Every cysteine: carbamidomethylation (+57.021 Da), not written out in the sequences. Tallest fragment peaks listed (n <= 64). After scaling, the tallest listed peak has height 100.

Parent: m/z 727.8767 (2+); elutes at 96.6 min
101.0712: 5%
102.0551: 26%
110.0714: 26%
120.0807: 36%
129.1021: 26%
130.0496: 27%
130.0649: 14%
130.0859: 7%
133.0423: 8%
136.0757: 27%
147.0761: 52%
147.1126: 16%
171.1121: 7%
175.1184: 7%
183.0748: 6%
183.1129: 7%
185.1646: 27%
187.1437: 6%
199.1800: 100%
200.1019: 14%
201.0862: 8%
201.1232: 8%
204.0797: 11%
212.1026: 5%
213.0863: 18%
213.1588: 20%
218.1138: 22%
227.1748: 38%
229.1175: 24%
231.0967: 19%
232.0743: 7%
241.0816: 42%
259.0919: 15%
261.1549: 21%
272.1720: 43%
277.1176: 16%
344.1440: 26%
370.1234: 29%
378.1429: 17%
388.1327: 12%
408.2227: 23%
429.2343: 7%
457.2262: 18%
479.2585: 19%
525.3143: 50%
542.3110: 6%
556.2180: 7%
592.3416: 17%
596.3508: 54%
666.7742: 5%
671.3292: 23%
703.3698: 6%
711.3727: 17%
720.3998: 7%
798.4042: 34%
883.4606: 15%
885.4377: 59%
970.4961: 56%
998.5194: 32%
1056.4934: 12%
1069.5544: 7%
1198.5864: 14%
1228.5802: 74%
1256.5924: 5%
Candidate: ILN[Deamidated]DLSSDAPGVPR (secure, 99%)
Elemental formula: C62H103N17O23; Theoretical neutral mass: 1453.7413 Da; Precursor mass error: -1.7 ppm; Share of listed intensity explained: 41%; Backbone bonds with an ion: 10 of 13; Source protein: Cyclic AMP-responsive element-binding protein 1 (CREB1, P16220); Observed mass: 1453.739 Da
Fragment matches: 175.12 (y1), 199.18 (a2), 227.17 (b2), 272.17 (y2), 344.14 (int(LN[Deamidated]D)), 429.23 (a4), 457.23 (b4), 525.31 (y5), 596.35 (y6), 671.33 (y13²⁺), 711.37 (y7), 798.40 (y8), 885.44 (y9), 998.52 (y10), 1228.58 (y12)
Probable co-eluting peptide: EEEVSYQLAFNK, 2+, precursor 728.85. Ions: 147.11 (y1), 259.09 (b2), 261.15 (y2), 388.13 (b3), 408.22 (y3), 479.26 (y4), 592.34 (y5), 720.40 (y6), 883.46 (y7), 970.50 (y8)

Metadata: Sample species: Homo sapiens. The sample: strain: K562; treatment: none (nuclear proteome); extract: nuclear extract, FASP digest; method: label-free, SAX fractionation; fraction: SAX pH 6. Enzyme used for proteolysis: trypsin. How were the ions fragmented? By HCD.